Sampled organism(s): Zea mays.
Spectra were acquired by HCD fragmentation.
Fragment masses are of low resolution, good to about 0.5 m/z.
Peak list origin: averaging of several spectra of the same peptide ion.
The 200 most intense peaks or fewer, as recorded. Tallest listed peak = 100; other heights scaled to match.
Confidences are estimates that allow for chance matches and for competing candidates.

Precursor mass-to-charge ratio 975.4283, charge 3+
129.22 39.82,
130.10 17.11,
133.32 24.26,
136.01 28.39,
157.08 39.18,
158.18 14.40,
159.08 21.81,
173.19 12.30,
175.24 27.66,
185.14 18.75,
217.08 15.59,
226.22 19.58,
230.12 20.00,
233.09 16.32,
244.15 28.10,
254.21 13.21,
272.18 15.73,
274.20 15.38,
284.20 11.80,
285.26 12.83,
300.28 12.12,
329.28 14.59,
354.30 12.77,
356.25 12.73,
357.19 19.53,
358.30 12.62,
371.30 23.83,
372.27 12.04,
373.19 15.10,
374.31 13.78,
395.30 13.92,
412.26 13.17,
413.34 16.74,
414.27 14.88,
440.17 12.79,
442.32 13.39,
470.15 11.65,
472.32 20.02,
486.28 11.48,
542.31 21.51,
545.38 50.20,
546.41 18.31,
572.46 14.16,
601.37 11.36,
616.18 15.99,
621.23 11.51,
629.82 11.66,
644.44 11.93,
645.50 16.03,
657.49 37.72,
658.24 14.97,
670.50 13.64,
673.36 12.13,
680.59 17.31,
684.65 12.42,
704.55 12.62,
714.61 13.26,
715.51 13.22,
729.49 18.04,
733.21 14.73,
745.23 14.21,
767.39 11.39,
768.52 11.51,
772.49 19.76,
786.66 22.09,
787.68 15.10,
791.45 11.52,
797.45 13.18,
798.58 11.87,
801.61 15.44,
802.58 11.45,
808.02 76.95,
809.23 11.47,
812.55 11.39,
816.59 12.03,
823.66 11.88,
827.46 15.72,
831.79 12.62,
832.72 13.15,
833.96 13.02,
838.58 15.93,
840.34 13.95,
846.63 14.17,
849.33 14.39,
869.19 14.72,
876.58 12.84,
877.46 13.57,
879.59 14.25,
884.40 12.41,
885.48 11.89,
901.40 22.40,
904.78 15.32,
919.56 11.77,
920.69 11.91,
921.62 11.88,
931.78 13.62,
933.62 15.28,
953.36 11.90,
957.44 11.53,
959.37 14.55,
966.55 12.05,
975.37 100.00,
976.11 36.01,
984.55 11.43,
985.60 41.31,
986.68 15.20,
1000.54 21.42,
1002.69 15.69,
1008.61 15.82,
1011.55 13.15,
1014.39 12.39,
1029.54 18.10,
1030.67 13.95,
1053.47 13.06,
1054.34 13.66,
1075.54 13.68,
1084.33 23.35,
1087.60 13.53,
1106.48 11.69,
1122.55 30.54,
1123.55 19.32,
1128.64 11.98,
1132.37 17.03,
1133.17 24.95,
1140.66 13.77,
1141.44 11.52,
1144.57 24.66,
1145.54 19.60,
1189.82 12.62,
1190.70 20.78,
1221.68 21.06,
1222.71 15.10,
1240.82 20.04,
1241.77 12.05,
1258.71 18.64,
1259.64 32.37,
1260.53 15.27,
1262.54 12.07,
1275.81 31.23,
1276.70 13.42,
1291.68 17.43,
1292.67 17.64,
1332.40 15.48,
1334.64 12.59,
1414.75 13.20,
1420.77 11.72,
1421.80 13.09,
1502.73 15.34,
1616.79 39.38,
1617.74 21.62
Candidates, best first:
1. AISEGWLDSSYVNSGVN[Deamidated]GSVEDDEHEK, 0.95
Modifications: deamidation on N17
Molecular formula: C123H182N32O51
Matched intensity: 22%
Cleavages seen: 15 of 26
Residues the ladder does not order: A1-I2, S3-E4, G5-W6, D8-V12, S14-V16, H25-K27
Assignments:
* 129.22 = y1-H2O
* 136.01 = Y immonium
* 157.08 = a2
* 185.14 = b2
* 244.15 = a3
* 254.21 = b3-H2O
* 395.30 = y3-H2O
* 413.34 = y3
* 542.31 = y4
* 644.44 = b6
* 657.49 = y5
* 729.49 = a7
* 772.49 = y6
* 884.40 = y7-NH3
* 901.40 = y7
* 919.56 = b18++
* 1000.54 = y8
* 1084.33 = y20++
* 1087.60 = y9
* 1144.57 = y10
* 1145.54 = y10 isotope
* 1259.64 = y11
* 1260.53 = y11 isotope
* 1262.54 = y23++
* 1502.73 = y14
* 1616.79 = y15
* 1617.74 = y15 isotope